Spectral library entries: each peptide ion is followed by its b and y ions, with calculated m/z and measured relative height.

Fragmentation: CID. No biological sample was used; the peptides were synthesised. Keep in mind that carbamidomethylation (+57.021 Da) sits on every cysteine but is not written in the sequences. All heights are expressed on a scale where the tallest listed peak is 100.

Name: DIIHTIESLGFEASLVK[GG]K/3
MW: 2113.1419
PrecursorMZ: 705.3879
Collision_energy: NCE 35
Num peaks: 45
229.118 4 b2
301.205 1 y4++
342.202 9 b3
344.721 2 y5++
380.240 2 y6++
389.251 33 y2
411.721 2 b7++
444.761 3 y7++
455.237 5 b8++
479.261 5 b4
488.319 63 y3
511.779 4 b9++
518.295 15 y8++
540.290 16 b10++
546.806 15 y9++
580.309 5 b5
601.403 39 y4
603.348 9 y10++
613.824 14 b11++
646.864 9 y11++
678.346 34 b12++
688.435 100 y5
693.393 19 b6
713.864 6 b13++
757.380 18 b14++
759.472 76 y6
767.927 5 y13++
813.922 6 b15++
818.451 16 y14++
822.436 25 b7
863.457 8 b16++
886.981 31 y15++
888.515 37 y7
909.468 16 b8
943.523 19 y16++
984.525 19 b17++
1000.065 2 y17++
1022.552 12 b9
1035.583 9 y8
1079.573 40 b10
1092.605 14 y9
1226.642 9 b11
1355.684 3 b12
1426.721 2 b13
1513.753 1 b14

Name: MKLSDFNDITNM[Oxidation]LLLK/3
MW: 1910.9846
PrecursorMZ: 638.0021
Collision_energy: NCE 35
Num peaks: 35
243.686 3 y4++
260.143 27 b2
288.147 3 b5++
317.204 1 y5++
361.681 1 b6++
373.227 16 b3
374.225 19 y6++
418.702 5 b7++
424.749 26 y7++
460.259 3 b4
476.216 22 b8++
481.291 29 y8++
486.365 17 y4
532.758 58 b9++
538.805 15 y9++
575.286 10 b5
583.282 40 b10++
595.826 5 y10++
669.360 2 y11++
713.821 26 b12++
722.354 2 b6
726.874 6 y12++
747.443 53 y6
770.390 43 y13++
826.932 85 y14++
836.397 14 b7
848.491 100 y7
883.447 95 b15++
890.979 2 y15++
951.424 46 b8
961.575 5 y8
1064.508 12 b9
1076.602 3 y9
1165.556 2 b10
1279.599 1 b11

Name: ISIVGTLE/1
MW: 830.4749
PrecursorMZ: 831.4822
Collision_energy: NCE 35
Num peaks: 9
314.207 3 b3
413.276 21 b4
419.214 21 y4
470.297 6 b5
518.282 100 y5
571.345 42 b6
631.366 33 y6
684.429 100 b7
718.398 6 y7

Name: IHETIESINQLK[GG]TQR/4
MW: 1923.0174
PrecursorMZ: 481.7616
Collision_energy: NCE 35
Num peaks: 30
175.119 1 y1
241.124 6 b4++
251.150 6 b2
297.666 10 b5++
303.178 2 y2
323.685 11 y4++
362.187 21 b6++
372.216 2 y8+++
380.193 7 b3
401.226 17 y9+++
404.225 15 y3
405.703 7 b7++
444.257 28 y6++
462.245 11 b8++
501.278 24 y7++
507.607 15 b12+++
515.618 2 y12+++
519.267 2 b9++
541.290 1 b13+++
557.820 12 y8++
583.296 3 b10++
583.976 2 b14+++
594.325 21 b5
601.336 100 y9++
604.318 1 y14+++
639.838 6 b11++
646.363 3 y4
665.857 80 y10++
723.367 5 b6
810.399 2 b7

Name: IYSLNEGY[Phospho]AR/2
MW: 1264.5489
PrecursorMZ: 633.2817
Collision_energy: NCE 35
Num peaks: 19
246.156 5 y2
277.155 22 b2
364.187 11 b3
395.150 3 y6++
477.271 4 b4
489.186 6 y3
495.208 14 y8++
546.207 52 y4
576.740 18 y9++
591.314 6 b5
675.250 13 y5
720.356 8 b6
777.378 1 b7
789.293 52 y6
902.377 19 y7
989.409 100 y8
1020.407 4 b8
1091.444 2 b9
1152.472 3 y9

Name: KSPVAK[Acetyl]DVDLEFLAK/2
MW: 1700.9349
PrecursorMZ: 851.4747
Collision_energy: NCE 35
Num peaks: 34
331.234 3 y3
384.716 1 b7++
412.255 2 b4
478.302 13 y4
483.293 2 b5
525.279 4 y9++
607.345 6 y5
610.332 1 y10++
612.827 2 b11++
645.851 3 y11++
653.398 6 b6
686.361 4 b12++
695.385 2 y12++
720.429 25 y6
742.903 4 b13++
743.911 100 y13++
768.425 11 b7
778.422 7 b14++
787.427 38 y14++
835.456 13 y7
867.493 3 b8
934.524 17 y8
982.520 19 b9
1049.551 34 y9
1095.604 4 b10
1219.657 23 y10
1224.647 15 b11
1290.694 34 y11
1371.715 8 b12
1389.762 4 y12
1484.800 11 b13
1486.815 16 y13
1555.837 9 b14
1573.847 7 y14

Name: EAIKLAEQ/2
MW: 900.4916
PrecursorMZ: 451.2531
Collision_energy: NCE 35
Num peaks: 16
147.076 18 y1
201.087 3 b2
276.119 26 y2
314.171 3 b3
347.156 11 y3
351.213 4 y6++
378.219 1 b7++
386.732 3 y7++
442.266 100 b4
460.240 17 y4
555.350 1 b5
588.335 25 y5
626.387 11 b6
701.419 6 y6
755.430 7 b7
772.456 3 y7

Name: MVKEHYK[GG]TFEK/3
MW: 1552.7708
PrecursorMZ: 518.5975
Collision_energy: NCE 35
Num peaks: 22
231.116 7 b2
276.155 2 y2
313.160 3 b5++
359.211 1 b3
394.692 2 b6++
423.224 3 y3
465.240 20 y6++
488.254 2 b4
524.271 6 y4
533.769 6 y7++
566.284 2 b8++
598.291 12 y8++
625.313 12 b5
639.819 6 b9++
662.338 100 y9++
704.340 22 b10++
711.872 53 y10++
766.409 9 y5
788.376 2 b6
929.473 6 y6
1066.532 2 y7
1195.574 1 y8

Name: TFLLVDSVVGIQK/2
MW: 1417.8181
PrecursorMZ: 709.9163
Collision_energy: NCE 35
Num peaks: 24
249.123 17 b2
275.171 13 y2
362.207 31 b3
388.255 19 y3
445.277 92 y4
475.292 27 b4
529.316 3 y10++
544.345 63 y5
574.360 38 b5
585.858 20 y11++
643.414 15 y6
659.392 1 y12++
689.387 19 b6
730.446 28 y7
776.419 8 b7
845.473 100 y8
875.487 27 b8
944.541 75 y9
974.556 44 b9
1031.577 17 b10
1057.625 37 y10
1144.661 28 b11
1170.709 23 y11
1272.720 10 b12

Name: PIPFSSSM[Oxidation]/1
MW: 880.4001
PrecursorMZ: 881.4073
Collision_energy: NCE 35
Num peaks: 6
427.149 4 y4
455.265 2 b4
542.297 4 b5
629.329 4 b6
671.271 100 y6
716.361 8 b7

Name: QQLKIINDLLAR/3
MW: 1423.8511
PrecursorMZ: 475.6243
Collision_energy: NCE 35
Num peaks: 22
175.119 6 y1
236.666 2 y4++
246.156 19 y2
257.124 2 b2
294.179 3 y5++
351.201 21 y6++
359.240 35 y3
370.208 4 b3
407.743 10 y7++
419.761 30 b7++
464.285 19 y8++
472.324 4 y4
498.303 2 b4
528.332 5 y9++
533.816 11 b9++
584.874 5 y10++
587.351 100 y5
590.358 4 b10++
625.877 3 b11++
648.904 8 y11++
701.394 6 y6
814.478 1 y7

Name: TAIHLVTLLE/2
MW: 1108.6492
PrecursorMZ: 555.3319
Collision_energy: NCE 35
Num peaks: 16
261.145 34 y2
374.229 7 y3
423.235 4 b4
425.263 22 b8++
469.289 4 y8++
475.276 33 y4
481.805 100 b9++
504.808 3 y9++
536.319 7 b5
574.345 1 y5
635.388 40 b6
736.435 16 b7
824.488 2 y7
849.519 76 b8
937.572 3 y8
962.603 78 b9

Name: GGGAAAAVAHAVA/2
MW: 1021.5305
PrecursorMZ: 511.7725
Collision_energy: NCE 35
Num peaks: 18
314.146 1 b5
382.196 2 b10++
385.183 2 b6
397.219 2 y4
417.714 10 b11++
454.751 2 y11++
456.220 2 b7
467.249 100 b12++
468.257 41 y5
483.262 4 y12++
555.289 2 b8
567.325 3 y6
626.326 2 b9
638.362 3 y7
709.399 3 y8
763.385 3 b10
780.436 1 y9
834.422 14 b11

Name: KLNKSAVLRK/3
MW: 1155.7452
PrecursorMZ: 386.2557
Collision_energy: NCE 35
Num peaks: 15
258.187 6 y4++
293.705 3 y5++
303.214 2 y2
321.700 3 b6++
337.221 14 y6++
356.229 3 b3
371.235 5 b7++
401.269 2 y7++
416.298 17 y3
458.290 17 y8++
484.324 11 b4
505.827 27 b9++
515.366 100 y4
586.404 6 y5
673.436 5 y6